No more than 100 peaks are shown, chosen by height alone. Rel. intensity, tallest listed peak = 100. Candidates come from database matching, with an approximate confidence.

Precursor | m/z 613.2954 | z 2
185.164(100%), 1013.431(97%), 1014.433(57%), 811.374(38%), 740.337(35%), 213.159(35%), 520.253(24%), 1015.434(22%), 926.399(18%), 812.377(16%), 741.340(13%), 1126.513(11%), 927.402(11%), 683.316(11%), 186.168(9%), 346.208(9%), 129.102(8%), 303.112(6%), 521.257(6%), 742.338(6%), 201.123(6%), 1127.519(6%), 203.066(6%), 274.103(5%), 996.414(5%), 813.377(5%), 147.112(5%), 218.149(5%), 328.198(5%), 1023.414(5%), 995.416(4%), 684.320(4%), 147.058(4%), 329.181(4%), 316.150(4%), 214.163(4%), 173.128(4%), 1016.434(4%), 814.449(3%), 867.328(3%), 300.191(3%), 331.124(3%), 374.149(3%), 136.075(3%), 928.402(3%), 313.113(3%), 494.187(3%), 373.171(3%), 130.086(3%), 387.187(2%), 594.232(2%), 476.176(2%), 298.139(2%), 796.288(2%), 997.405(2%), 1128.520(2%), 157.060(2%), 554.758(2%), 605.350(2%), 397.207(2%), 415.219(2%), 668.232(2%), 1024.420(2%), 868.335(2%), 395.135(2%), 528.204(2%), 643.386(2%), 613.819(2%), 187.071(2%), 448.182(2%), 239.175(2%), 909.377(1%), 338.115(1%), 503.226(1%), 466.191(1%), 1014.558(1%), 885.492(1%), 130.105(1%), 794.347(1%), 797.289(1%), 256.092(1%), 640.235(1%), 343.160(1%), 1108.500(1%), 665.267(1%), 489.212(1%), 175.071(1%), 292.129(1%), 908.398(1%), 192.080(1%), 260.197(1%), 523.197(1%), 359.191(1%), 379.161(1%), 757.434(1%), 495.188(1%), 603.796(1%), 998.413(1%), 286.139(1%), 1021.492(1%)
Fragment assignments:
y1 +K: 147.11
y2 +A: 218.15
y3 +Q: 346.21
y4 +C[Propionamide]: 520.25
y5 +Y: 683.32
y6 +G: 740.34
y7 +A: 811.37
y8 +D: 926.40
y9 +S: 1013.43
y10 +L: 1126.51
b2 +VL: 213.16
b3 +S: 300.19
b4 +D: 415.22
y1-H2O: 129.10
y1-NH3: 130.09
y2-NH3: 201.12
y3-H2O: 328.20
y3-NH3: 329.18
y4-NH3: 503.23
y7-NH3: 794.35
y8-H2O: 908.40
y8-NH3: 909.38
y9-H2O: 995.42
y9-NH3: 996.41
y10-H2O: 1108.50
y10-H2O²⁺: 554.76
b4-H2O: 397.21
a2: 185.16
internal-SD-CO: 175.07
internal-DA: 187.07
internal-SD: 203.07
internal-SDA-H2O: 256.09
internal-SDA: 274.10
internal-AGY: 292.13
internal-LSD-H2O: 298.14
internal-C[Propionamide]Q: 303.11
internal-LSD: 316.15
internal-SDAG: 331.12
internal-YC[Propionamide]: 338.12
internal-C[Propionamide]QA: 374.15
internal-LSDA: 387.19
internal-GYC[Propionamide]: 395.14
internal-GYC[Propionamide]Q: 523.20
imm(Y): 136.08
y1-H2O+i: 130.11
a2+i: 186.17
b2+i: 214.16
y4+i: 521.26
y5+i: 684.32
y6+i: 741.34
y6+2i: 742.34
y7+i: 812.38
y7+2i: 813.38
y8+i: 927.40
y8+2i: 928.40
y9+i: 1014.43
y9+2i: 1015.43
y9+3i: 1016.43
y10+i: 1127.52
y10+2i: 1128.52
Peptide call: VLSDAGYC[Propionamide]QAK
Confidence: 90%
Modifications: propionamide on C8
Monoisotopic mass: 1224.5809 Da
Precursor mass error: -3.8 ppm
Matched intensity: 89%
Backbone bonds with an ion: 10 of 10
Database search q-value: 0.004
Protein: Elongation factor Tu (tuf, A5FIJ9)
Organism: Flavobacterium johnsoniae
Observed mass: 1224.576 Da
Order taken from the database: none

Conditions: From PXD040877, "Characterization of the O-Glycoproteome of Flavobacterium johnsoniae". The sample is from Flavobacterium johnsoniae UW101. Sample conditions: strain: UW101; extract: SDS-PAGE gel bands, trypsin digest. Proteolysis was carried out with trypsin. Instrument for these spectra: Orbitrap Fusion Lumos.